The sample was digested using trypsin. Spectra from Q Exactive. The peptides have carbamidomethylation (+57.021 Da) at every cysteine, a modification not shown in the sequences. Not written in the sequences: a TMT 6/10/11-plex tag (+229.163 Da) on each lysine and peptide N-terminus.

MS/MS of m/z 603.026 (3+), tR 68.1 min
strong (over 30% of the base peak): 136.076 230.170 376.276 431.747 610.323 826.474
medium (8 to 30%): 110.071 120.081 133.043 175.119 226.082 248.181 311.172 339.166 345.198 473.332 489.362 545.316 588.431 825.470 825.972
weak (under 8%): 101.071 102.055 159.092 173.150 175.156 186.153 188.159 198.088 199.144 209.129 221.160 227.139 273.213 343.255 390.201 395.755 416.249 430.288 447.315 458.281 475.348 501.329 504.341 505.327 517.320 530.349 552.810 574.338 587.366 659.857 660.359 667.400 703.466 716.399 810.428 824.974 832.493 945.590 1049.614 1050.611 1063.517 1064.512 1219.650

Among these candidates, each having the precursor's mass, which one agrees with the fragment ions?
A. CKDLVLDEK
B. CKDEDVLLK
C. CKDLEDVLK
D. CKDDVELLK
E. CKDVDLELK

The answer is C. A count of matched b and y ions gives 7 for A, 7 for B, 12 for C, 7 for D and 7 for E.

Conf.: high
Explained peaks:
230.170: cleaved tag
376.276: y1+
431.747: b3++
610.323: b6++
489.362: y2+
588.431: y3+
133.043: imm C(cam)
102.055: imm E
552.810: b5++
945.590: y6+
660.359: b7++ M+1
659.857: b7++
832.493: y5+
716.399: b8++
1219.650: b6+
390.201: b1+